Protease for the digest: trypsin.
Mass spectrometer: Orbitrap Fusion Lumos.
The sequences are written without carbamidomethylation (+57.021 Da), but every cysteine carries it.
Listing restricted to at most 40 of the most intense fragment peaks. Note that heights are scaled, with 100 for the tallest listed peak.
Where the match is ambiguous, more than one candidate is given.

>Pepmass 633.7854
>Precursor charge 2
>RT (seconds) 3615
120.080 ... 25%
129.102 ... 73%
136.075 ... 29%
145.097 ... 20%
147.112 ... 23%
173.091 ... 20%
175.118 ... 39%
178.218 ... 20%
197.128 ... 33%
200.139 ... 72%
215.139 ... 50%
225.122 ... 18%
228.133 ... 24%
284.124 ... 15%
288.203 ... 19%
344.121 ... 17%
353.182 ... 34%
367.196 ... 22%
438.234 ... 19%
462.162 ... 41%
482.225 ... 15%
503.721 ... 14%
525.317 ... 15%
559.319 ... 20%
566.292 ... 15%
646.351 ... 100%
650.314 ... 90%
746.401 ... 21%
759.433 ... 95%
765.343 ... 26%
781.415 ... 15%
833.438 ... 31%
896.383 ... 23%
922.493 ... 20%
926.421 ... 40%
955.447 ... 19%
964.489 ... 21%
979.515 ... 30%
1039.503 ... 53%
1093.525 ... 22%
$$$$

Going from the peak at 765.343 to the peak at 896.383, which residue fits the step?
Measured gap 131.040 versus residue mass 131.040: a match to methionine (M).

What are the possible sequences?
ELQMDPADYGK
Estimated probability: 0.99

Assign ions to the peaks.
y1-H2O: 129.10
Imm-Y: 136.08
y1: 147.11
a2: 215.14
b2-H2O: 225.12
int. DPA: 284.12
b3-H2O: 353.18
y3: 367.20
y4: 482.23
y9-H2O++: 503.72
y6: 650.31
y7: 765.34
y8: 896.38
Likely also present: DGNGYISAAELR, 2+, precursor 633.31. Ions: y1 175.12, y2 288.20, b4 344.12, y5 559.32, y6 646.35, y7 759.43, y8 922.49, y9 979.52